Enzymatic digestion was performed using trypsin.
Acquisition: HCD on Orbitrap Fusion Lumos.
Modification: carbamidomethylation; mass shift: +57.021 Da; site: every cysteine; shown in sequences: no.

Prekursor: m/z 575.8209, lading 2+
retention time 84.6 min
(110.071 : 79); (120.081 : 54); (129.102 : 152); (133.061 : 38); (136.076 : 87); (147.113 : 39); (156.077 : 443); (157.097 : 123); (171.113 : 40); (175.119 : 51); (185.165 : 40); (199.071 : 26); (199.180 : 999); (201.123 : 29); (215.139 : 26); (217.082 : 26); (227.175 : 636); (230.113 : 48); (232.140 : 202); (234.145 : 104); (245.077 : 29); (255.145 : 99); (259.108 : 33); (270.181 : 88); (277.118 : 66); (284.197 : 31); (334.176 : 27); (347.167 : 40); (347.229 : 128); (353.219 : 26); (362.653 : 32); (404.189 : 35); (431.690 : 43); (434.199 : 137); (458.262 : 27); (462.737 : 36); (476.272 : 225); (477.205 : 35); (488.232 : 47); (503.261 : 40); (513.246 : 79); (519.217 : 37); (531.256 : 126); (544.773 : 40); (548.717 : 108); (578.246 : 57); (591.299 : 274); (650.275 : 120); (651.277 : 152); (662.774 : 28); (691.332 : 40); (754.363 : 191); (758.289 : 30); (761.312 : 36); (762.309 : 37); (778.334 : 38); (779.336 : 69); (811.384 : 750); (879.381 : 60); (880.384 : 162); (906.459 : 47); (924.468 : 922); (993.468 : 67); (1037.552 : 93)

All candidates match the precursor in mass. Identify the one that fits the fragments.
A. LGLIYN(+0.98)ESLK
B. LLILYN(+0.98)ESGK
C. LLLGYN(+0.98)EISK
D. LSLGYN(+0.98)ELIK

LLLGYN(+0.98)EISK, choice C. Matched ions (b and y): 8 for A, 6 for B, 11 for C and 3 for D.

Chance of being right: 99%
Fragment matches: y(1)-H2O at 129.102, immonium Y at 136.076, y(1) at 147.113, int(LG) at 171.113, a(2) at 199.180, int(IS) at 201.123, int(N(+0.98)E-CO) at 217.082, b(2) at 227.175, y(2) at 234.145, int(N(+0.98)E) at 245.077, int(LLG) at 284.197, int(LGY) at 334.176, y(3) at 347.229, y(4)-H2O at 458.262, y(8)++ at 462.737, y(4) at 476.272, y(5) at 591.299, y(6) at 754.363, y(7) at 811.384, y(8)-H2O at 906.459, y(8) at 924.468, y(9) at 1037.552